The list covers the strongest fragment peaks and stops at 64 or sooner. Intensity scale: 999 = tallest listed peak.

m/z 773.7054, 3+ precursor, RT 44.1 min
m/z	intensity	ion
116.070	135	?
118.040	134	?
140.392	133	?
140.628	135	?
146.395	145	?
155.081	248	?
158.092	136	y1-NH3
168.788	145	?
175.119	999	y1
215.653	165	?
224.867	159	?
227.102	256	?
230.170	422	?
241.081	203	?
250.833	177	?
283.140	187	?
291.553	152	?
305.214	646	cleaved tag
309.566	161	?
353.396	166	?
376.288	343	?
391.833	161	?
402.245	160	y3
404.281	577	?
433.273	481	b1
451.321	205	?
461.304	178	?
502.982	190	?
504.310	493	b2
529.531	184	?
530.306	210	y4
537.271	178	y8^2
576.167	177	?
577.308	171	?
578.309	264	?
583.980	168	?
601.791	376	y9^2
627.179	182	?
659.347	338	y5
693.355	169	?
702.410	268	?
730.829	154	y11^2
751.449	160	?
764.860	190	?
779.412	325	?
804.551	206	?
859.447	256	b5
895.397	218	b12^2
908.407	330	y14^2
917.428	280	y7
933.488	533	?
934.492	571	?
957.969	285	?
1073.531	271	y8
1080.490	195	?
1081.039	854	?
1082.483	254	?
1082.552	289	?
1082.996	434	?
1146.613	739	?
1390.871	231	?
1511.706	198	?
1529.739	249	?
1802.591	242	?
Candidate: (+304.21)-QAPEEEEEREEEQLNR (99%)
Modified residues: a TMTpro tag on the N-terminus; Molecular formula: C88[13C]7H152N26[15N]2O39; Monoisotopic mass: 2318.0947 Da; Precursor error: -0.1 ppm

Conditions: In terms of species, the sample is from Mus musculus. Conditions of this sample: material: chondrocytes; extract: total protein (unenriched); fraction: 08. The proteins had been digested by trypsin. Data were collected on Orbitrap Fusion Lumos.